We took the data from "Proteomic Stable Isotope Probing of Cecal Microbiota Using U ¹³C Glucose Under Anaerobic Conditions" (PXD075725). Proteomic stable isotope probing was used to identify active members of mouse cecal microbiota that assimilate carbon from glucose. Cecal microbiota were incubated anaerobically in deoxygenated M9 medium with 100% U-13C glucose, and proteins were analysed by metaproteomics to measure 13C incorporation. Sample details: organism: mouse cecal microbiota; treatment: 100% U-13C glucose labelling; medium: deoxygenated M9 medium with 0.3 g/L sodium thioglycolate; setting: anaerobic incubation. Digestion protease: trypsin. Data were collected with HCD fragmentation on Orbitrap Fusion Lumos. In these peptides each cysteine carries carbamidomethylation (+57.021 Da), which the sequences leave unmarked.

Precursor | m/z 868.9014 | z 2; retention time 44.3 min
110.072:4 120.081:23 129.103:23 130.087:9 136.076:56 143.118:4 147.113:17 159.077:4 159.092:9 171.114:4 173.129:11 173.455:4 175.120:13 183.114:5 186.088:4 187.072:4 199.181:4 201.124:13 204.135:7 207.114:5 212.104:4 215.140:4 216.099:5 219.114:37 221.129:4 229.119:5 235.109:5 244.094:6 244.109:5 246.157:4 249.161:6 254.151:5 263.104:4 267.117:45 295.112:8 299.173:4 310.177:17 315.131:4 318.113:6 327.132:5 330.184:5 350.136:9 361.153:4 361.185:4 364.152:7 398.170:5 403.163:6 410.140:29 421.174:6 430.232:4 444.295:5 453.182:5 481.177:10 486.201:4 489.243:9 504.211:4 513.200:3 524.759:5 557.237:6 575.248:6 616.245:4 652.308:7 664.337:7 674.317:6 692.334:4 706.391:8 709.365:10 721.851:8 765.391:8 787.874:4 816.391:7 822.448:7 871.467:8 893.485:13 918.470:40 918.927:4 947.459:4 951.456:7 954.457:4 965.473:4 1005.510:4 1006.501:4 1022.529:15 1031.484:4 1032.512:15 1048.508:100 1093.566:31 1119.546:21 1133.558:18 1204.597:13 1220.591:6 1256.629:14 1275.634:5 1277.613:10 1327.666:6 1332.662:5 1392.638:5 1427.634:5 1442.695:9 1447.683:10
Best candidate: YMDAYAEAIRNEYK - very strong
Modifications: none
Elemental formula: C77H113N19O25S
Calculated mass: 1735.7876 Da
Mass error: +0.4 ppm
Matched intensity: 38%
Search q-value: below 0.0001
Stretches of unproven order: Y1-M2, R10-E12
Annotated peaks: 147.113 is y1 +K; 310.177 is y2 +Y; 709.365 is y5 +RNE; 822.448 is y6 +I; 893.485 is y7 +A; 1022.529 is y8 +E; 1093.566 is y9 +A; 1256.629 is y10 +Y; 1327.666 is y11 +A; 664.337 is y11^2; 1442.695 is y12 +D; 721.851 is y12^2; 295.112 is b2 +YM; 410.140 is b3 +D; 481.177 is b4 +A; 1427.634 is b12; 129.103 is y1-18; 130.087 is y1-17; 692.334 is y5-17; 1005.510 is y8-17; 267.117 is a2; 453.182 is a4; 318.113 is int. MDA; 350.136 is int. DAY; 364.152 is int. YAE; 421.174 is int. DAYA; 136.076 is imm(Y)